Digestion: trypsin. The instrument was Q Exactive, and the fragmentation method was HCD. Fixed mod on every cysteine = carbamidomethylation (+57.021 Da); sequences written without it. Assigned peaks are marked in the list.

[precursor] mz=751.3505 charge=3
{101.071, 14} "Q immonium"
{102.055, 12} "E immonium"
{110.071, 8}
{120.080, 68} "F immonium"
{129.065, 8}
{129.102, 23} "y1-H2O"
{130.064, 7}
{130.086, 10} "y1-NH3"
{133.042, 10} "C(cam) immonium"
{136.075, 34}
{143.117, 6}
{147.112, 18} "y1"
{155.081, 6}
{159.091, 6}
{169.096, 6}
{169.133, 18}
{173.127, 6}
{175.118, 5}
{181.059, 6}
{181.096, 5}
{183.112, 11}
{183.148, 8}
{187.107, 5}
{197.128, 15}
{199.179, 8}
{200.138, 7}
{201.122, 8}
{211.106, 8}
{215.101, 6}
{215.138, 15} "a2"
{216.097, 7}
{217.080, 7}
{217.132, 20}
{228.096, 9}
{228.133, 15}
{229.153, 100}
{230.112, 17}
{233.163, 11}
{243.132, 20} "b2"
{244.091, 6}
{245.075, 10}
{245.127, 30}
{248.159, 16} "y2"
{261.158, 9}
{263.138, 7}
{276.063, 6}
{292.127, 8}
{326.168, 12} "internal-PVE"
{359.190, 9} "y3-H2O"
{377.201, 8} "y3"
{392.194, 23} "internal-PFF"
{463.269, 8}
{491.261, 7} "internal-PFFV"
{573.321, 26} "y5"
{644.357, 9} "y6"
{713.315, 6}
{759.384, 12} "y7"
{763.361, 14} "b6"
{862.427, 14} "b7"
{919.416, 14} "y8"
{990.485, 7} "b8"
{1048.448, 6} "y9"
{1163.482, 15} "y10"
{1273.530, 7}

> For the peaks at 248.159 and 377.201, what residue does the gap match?
Subtraction gives 129.042, which matches the residue mass of glutamate (E) (129.043).

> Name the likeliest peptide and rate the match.
IEEPFFVQVDECDAPVETK
Est. probability: 99%

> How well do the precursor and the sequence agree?
Expected m/z 751.3524; deviation -2.6 ppm.

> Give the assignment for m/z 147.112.
m/z 147.112 corresponds to y1, i.e. the last residue (K), charge 1+.

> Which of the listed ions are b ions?
b2, b6, b7 and b8.